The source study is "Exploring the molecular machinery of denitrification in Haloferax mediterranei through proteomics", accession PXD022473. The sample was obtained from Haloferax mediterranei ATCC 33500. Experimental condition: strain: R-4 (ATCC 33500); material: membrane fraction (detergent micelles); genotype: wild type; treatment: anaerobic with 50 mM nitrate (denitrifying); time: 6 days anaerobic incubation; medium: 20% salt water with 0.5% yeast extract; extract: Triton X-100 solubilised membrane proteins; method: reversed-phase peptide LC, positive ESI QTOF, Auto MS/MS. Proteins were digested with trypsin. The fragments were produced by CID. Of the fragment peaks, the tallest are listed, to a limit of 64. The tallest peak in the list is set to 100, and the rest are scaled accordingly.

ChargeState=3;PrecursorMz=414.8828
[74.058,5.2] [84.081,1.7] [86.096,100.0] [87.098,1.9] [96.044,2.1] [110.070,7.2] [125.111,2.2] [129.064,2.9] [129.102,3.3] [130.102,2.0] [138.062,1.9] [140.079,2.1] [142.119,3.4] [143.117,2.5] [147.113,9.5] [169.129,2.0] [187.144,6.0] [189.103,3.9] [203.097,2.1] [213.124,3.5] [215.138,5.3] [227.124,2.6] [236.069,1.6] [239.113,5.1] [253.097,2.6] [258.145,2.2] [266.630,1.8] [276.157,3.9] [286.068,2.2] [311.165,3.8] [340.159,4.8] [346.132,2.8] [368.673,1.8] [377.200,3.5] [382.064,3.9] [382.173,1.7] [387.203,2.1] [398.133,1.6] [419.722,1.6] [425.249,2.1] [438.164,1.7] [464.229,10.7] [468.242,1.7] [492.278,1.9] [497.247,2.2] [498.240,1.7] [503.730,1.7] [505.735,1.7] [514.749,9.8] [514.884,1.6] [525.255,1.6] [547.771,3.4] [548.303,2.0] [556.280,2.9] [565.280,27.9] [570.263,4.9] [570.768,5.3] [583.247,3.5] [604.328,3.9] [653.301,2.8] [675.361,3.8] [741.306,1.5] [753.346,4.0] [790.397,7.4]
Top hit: LTTHDAGGITEK, confident, 99%
Modified residues: none | Calculated monoisotopic mass: 1241.6252 Da | Precursor mass error: +1.1 ppm | From protein: Putative pterin-4-alpha-carbinolamine dehydratase (phhB, I3R6Z6) | Location: 68-79 | Species: Haloferax mediterranei | Stretches of unproven order: none
Assigned peaks:
- y1, 147.113
- y2, 276.157
- y3, 377.200
- y3^2, 189.103
- y6, 604.328
- y7, 675.361
- y8, 790.397
- y9^2, 464.229
- y10^2, 514.749
- y11^2, 565.280
- b2, 215.138
- b4^2, 227.124
- b8, 753.346
- y1-H2O, 129.102
- y2-H2O, 258.145
- y11-H2O^2, 556.280
- a2, 187.144
- int. AG, 129.064
- int. TH, 239.113
- int. TTH, 340.159
- imm(K-NH3), 84.081
- imm(L/I), 86.096
- imm(H), 110.070
- imm(L/I) isotope, 87.098